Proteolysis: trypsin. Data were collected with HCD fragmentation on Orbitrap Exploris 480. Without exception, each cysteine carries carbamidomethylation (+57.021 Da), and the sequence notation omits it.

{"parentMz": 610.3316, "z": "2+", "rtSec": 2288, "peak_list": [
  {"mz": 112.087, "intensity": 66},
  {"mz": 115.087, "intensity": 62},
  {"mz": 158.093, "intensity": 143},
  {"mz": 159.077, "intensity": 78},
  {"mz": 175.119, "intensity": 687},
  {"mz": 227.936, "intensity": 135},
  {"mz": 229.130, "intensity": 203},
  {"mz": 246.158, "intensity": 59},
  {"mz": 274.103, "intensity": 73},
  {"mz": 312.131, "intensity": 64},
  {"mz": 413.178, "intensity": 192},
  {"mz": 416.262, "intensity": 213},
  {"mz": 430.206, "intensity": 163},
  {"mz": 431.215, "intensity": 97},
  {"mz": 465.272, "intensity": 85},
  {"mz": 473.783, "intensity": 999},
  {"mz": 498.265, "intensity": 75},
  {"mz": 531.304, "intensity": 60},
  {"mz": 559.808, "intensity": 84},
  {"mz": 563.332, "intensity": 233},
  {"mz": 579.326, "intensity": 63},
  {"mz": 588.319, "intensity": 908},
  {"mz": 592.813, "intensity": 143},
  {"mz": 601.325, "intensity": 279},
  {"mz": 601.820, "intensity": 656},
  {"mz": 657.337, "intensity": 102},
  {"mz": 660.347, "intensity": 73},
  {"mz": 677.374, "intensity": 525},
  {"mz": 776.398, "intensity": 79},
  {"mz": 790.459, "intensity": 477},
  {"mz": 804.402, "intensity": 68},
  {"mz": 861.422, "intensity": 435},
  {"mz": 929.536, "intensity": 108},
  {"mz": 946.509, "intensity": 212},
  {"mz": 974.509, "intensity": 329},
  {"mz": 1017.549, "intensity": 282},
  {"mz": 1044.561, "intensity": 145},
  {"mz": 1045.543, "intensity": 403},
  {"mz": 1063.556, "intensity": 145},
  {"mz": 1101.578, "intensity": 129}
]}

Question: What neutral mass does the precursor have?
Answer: In daltons, 1218.649, from (m/z − 1.00728) × 2.

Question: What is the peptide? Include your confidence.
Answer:
1) FADLIPM[Oxidation]GLAR: 90%

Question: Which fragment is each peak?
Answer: 112.087 -> imm R-NH3, 158.093 -> y1-NH3, 175.119 -> y1, 229.130 -> y2-NH3, 246.158 -> y2, 416.262 -> y4, 601.325 -> prec-H2O^2+, 601.820 -> prec-NH3^2+, 660.347 -> y6, 804.402 -> b7, 861.422 -> b8, 946.509 -> a9, 974.509 -> b9, 1017.549 -> a10, 1045.543 -> b10

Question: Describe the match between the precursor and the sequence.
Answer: From the calculated m/z, 610.3288, an error of +4.6 ppm follows.

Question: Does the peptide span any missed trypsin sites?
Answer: No missed cleavages.